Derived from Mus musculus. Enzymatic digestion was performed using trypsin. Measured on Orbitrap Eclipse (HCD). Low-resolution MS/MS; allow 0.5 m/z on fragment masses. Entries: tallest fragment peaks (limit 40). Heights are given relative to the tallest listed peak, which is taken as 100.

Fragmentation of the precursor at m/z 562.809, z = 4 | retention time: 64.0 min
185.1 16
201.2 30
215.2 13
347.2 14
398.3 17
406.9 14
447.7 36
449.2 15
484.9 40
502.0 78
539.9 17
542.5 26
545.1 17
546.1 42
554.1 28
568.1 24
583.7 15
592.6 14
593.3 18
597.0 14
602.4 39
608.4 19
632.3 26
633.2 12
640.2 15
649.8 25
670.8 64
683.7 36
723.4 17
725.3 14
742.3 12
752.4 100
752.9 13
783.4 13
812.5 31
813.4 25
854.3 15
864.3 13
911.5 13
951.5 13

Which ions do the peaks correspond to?
- b2, 201.2
- y3, 347.2
- y7²⁺, 406.9
- y9²⁺, 484.9
- y10²⁺, 542.5
- b10²⁺ or y11-H2O²⁺, 583.7
- y11²⁺, 593.3
- y16³⁺, 608.4
- y12²⁺, 649.8
- y18³⁺, 683.7
- y6, 725.3
- y7, 812.5
- y8 or y16²⁺, 911.5
- b8 or b17²⁺, 951.5

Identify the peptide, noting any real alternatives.
SLLLHC(cam)VQLTDGVSQIHSIK
P(correct): 0.99

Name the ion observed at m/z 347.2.
Ion y3 is the peak at m/z 347.2: the last 3 residues (SIK), charge 1+.

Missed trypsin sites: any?
Zero missed sites.